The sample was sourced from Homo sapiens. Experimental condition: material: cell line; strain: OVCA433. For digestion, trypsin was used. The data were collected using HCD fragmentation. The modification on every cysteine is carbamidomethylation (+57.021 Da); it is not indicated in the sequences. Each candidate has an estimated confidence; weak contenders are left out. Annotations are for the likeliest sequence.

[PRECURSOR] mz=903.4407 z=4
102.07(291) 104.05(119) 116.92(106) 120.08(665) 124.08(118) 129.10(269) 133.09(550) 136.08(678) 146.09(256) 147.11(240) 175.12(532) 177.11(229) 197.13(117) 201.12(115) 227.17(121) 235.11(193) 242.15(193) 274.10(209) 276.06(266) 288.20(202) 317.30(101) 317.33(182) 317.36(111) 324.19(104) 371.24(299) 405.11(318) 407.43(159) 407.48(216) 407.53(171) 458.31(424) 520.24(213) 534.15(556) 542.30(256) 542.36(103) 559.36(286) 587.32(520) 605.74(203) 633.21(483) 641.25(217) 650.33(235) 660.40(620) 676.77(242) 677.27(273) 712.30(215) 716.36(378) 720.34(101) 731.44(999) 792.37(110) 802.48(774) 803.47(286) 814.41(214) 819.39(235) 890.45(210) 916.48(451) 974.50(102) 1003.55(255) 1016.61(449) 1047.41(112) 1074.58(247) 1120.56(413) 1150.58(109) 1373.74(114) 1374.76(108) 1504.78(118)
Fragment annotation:
- 104.05: immonium M
- 136.08: immonium Y
- 175.12: y1
- 242.15: ALG internal
- 276.06: b2
- 288.20: y2
- 405.11: b3
- 458.31: y4
- 534.15: b4
- 559.36: y5
- 633.21: b5
- 660.40: y6
- 731.44: y7
- 802.48: y8
- 1016.61: y10
- 1047.41: b11
- 1504.78: y14
Top hit: DCEEVGSAGAAYAAAALGVSNAAMEDLLTAATTGILR, high, 90%
Modifications: only the fixed ones
Formula: C151H248N42O56S2
Explained intensity: 40%
Protein: Germinal-center associated nuclear protein (MCM3AP, O60318)
Residues: 1095-1131
Taxon: Homo sapiens
Neutral mass: 3609.734 Da
Stretches of unproven order: D1-C2, G6-A11, Y12-A23, M24-L27, L28-T29, G34-I35